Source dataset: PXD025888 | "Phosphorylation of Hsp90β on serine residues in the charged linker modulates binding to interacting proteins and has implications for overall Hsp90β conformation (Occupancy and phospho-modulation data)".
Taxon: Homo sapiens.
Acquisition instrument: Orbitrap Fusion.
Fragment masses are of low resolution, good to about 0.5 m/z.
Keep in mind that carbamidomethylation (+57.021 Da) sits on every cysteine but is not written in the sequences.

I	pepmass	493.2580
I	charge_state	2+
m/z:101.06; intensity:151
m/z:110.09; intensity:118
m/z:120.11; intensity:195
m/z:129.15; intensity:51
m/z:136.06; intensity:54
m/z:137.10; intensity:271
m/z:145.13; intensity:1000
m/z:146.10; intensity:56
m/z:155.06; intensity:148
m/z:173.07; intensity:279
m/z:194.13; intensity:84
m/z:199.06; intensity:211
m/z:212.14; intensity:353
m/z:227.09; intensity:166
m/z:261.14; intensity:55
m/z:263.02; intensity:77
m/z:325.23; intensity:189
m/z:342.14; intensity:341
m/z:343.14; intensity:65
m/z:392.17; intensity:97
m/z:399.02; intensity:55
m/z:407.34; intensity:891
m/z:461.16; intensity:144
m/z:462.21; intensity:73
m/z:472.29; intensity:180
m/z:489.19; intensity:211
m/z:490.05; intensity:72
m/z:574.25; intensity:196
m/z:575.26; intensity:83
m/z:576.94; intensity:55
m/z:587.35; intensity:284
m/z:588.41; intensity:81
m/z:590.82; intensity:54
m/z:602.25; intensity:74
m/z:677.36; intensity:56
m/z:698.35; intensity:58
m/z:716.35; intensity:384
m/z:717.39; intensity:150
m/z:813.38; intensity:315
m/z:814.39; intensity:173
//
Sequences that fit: {"TAPEDFLGK(+8)": "99%"}
PTMs: a heavy SILAC label on K9 | Molecular formula: C38[13C]6H68N8[15N]2O15 | Monoisotopic mass: 984.5008 Da | Error: +0.7 ppm | Cleavages seen: 6 of 8 | Species: Homo sapiens | Measured neutral mass: 984.501 Da
Ions assigned: a(2)+ (145.13); y(7)++ (407.34); y(6)+ (716.35); y(2)+ (212.14); y(7)+ (813.38); y(5)+ (587.35); b(2)+ (173.07); y(1)-H2O+ (137.10); immonium F (120.11); y(3)+ (325.23); y(4)+ (472.29); y(7)+ 13C (814.39); y(6)+ 13C (717.39); b(2)-H2O+ or y(1)+ (155.06); y(2)-H2O+ (194.13); y(5)+ 13C (588.41); y(6)-H2O+ (698.35)